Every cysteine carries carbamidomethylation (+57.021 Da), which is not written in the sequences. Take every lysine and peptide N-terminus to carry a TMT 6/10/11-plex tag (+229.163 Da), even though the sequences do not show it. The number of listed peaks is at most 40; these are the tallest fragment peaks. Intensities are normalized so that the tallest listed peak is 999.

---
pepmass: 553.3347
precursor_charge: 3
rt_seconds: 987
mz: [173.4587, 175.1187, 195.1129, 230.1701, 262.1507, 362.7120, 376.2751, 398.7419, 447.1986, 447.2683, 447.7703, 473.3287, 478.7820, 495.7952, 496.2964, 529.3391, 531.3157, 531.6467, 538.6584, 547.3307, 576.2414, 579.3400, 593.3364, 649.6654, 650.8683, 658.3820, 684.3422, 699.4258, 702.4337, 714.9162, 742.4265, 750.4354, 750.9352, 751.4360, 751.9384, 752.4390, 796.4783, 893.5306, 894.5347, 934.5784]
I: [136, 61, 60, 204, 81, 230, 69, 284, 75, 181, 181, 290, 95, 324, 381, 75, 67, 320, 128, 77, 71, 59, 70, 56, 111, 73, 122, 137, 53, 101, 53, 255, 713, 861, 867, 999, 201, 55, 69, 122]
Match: KFAETQPK with a sodium ion in place of a proton (+21.982 Da) (unlocalised)
ID confidence: tentative
Also possible: n/a
Assignments:
  376.2751 y1+
  473.3287 y2+
  702.4337 y4+
  478.7820 b4++
  593.3364 b6++
  547.3307 precursor-H2O+++
  230.1701 intact tag

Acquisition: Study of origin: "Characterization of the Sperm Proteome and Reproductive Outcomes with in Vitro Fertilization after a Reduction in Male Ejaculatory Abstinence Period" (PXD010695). Sample organism: Homo sapiens. The peptides result from digestion with trypsin. Instrument used: Orbitrap Fusion. Fragmentation used: HCD.